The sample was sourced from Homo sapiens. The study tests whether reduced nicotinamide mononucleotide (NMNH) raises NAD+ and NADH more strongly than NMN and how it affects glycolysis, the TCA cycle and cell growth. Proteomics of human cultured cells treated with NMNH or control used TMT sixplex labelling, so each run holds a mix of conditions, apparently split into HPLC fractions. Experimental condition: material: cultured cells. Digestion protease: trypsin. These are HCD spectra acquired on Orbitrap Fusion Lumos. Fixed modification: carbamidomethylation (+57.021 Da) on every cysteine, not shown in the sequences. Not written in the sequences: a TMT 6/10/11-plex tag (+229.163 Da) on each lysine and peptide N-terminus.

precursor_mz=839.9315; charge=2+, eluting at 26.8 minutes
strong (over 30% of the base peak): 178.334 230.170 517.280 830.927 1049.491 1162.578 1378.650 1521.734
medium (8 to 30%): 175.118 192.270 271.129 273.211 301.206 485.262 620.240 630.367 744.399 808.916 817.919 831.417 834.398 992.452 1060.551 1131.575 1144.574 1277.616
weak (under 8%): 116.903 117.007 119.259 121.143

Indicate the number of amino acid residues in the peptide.
Number of residues: 15.

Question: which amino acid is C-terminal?
Residue: arginine (R).

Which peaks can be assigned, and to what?
175.118 y1 | 230.170 intact tag | 273.211 a1 | 301.206 b1 | 517.280 b3 | 630.367 b4 | 744.399 b6 | 830.927 prec-H2O++ | 831.417 prec-NH3++ | 834.398 y8 | 1049.491 y11 | 1060.551 b9 | 1131.575 b10 | 1144.574 y12-H2O | 1162.578 y12 | 1277.616 y13 | 1378.650 y14

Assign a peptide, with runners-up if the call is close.
ATDLGGTSQAGTSQR
Probability: 99%
Other candidates: -